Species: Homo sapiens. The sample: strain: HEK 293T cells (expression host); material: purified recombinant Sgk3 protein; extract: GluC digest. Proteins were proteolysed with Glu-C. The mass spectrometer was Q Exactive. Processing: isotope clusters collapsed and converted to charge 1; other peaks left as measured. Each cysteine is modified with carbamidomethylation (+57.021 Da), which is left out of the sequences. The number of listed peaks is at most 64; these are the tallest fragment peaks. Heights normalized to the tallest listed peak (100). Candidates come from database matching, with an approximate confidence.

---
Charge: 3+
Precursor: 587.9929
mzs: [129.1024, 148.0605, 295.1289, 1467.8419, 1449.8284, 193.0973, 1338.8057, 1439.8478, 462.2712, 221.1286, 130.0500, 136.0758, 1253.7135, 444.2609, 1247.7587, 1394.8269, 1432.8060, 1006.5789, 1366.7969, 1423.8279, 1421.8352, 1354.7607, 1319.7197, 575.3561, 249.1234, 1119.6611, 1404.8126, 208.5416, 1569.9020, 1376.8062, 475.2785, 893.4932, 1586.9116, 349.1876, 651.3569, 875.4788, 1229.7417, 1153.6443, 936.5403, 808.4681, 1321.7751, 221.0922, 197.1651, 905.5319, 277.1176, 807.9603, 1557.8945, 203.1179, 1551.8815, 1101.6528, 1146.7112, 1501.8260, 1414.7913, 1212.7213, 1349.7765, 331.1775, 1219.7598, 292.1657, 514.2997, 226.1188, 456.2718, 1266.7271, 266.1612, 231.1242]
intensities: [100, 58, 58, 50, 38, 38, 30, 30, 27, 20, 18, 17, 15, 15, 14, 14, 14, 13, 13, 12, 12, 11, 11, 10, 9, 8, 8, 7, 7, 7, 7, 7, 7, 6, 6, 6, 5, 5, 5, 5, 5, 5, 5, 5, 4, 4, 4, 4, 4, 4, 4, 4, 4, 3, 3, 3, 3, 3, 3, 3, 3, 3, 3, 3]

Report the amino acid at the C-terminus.
Glutamate, written E.

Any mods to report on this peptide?
Nope.

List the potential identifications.
1. GYKLLNKHKGNITFE (0.99)

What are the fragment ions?
148.0605: y1, 295.1289: y2, 221.0922: b2, 349.1876: b3, 462.2712: b4, 575.3561: b5, 1253.7135: b11, 1366.7969: b12, 1467.8419: b13, 807.9603: b14 2+, 130.0500: y1-H2O, 277.1176: y2-H2O, 331.1775: b3-H2O, 444.2609: b4-H2O, 936.5403: b8-H2O, 1349.7765: b12-NH3, 1449.8284: b13-H2O, 193.0973: a2, 1338.8057: a12, 1439.8478: a13, 221.1286: int(TF-CO), 249.1234: int(TF), 266.1612: int(KH), 292.1657: int(YK), 136.0758: immonium Y, 808.4681: b14 2+ iso1

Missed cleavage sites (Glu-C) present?
Zero missed sites.